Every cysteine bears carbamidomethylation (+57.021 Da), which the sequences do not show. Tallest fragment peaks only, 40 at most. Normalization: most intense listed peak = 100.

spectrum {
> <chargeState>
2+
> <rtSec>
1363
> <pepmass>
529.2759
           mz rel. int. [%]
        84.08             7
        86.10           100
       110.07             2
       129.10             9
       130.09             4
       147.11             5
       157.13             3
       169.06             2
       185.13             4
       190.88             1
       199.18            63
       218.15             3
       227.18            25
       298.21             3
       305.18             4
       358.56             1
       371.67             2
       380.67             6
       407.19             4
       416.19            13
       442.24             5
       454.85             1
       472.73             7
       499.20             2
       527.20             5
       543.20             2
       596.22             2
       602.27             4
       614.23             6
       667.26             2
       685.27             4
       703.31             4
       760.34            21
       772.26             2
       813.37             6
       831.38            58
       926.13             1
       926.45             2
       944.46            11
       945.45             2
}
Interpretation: IIAGTCHSAK, probability 50%; alternatively ILAGTCHSAK, probability 50%
Mass alone cannot separate the I and L versions.
Observed mass: 1056.537 Da
Peak annotations, assuming the first: 84.08 -> immonium K-NH3, 86.10 -> immonium L/I, 110.07 -> immonium H, 129.10 -> y1-H2O, 130.09 -> y1-NH3, 147.11 -> y1, 157.13 -> internal IA-CO, 185.13 -> internal IA, 199.18 -> a2, 218.15 -> y2, 227.18 -> b2, 298.21 -> b3, 305.18 -> y3, 371.67 -> y7-H2O 2+, 380.67 -> y7 2+, 407.19 -> y8-H2O 2+, 416.19 -> y8 2+, 442.24 -> y4, 472.73 -> y9 2+, 602.27 -> y5, 703.31 -> y6, 760.34 -> y7, 813.37 -> y8-H2O, 831.38 -> y8, 926.45 -> y9-H2O, 944.46 -> y9

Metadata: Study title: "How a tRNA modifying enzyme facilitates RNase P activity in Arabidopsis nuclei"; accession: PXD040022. Biological source: Nicotiana benthamiana. Experimental condition: material: leaves; extract: immunoprecipitation. Protein digestion was performed with trypsin. Spectra from Q Exactive.